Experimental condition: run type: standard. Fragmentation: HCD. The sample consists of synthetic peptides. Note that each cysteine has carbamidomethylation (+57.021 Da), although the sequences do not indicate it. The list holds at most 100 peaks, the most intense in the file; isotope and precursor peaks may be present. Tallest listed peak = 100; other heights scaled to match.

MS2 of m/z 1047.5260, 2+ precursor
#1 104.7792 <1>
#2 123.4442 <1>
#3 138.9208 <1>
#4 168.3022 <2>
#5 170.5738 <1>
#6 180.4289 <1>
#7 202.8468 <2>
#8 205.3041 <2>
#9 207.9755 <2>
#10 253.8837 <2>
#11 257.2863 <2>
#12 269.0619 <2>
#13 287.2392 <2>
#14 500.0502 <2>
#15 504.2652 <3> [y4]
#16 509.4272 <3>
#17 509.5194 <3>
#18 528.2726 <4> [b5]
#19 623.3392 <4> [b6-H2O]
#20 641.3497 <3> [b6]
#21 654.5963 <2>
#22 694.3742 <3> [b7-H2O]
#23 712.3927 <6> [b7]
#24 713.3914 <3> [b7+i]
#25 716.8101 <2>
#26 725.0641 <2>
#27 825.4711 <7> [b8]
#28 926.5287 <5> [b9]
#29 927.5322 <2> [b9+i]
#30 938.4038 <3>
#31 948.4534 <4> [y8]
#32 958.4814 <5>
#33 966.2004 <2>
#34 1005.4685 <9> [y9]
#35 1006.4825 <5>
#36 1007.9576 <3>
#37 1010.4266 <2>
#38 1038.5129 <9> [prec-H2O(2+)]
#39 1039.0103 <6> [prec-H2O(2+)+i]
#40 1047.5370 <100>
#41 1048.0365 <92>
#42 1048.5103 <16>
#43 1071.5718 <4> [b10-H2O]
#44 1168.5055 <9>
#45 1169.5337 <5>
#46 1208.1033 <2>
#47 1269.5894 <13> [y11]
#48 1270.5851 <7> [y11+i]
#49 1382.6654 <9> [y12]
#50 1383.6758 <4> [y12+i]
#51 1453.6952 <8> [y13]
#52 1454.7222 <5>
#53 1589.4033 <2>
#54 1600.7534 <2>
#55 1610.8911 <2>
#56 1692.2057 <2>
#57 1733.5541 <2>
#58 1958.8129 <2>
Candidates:
1. SPLETLALTYGSLDEEDLK [90%]
Modifications: none | Calculated monoisotopic mass: 2093.0416 Da | Bond coverage: 8 of 18